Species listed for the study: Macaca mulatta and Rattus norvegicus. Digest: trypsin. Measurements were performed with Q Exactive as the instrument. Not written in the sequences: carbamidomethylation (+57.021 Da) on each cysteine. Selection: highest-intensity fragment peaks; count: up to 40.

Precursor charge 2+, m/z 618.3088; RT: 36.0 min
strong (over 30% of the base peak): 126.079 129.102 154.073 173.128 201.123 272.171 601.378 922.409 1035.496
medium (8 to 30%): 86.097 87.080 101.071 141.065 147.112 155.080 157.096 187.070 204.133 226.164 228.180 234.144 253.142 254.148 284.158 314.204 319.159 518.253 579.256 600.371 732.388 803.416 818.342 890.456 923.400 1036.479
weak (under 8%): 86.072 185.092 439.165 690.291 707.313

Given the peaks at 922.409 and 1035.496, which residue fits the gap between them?
The interval measures 113.087 and matches leucine or isoleucine (L/I), residue mass 113.084.

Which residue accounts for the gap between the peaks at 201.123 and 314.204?
The separation is 113.081, consistent with leucine or isoleucine (L/I) at residue mass 113.084.

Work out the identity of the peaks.
147.112 y1 +K, 234.144 y2 +S, 579.256 y5 +TED, 707.313 y6 +Q, 922.409 y8 +SQ, 1035.496 y9 +L, 518.253 y9++, 201.123 b2 +TV, 314.204 b3 +L, 129.102 y1-H2O, 690.291 y6-NH3, 818.342 y7-NH3, 173.128 a2, 86.097 immonium L/I, 101.071 immonium Q

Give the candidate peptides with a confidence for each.
TVLSQQTEDSK
Confidence in the match: 0.99

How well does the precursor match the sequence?
The error is -0.9 ppm, given a calculated m/z of 618.3093.

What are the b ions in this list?
b2 and b3.

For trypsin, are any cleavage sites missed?
Count: 0.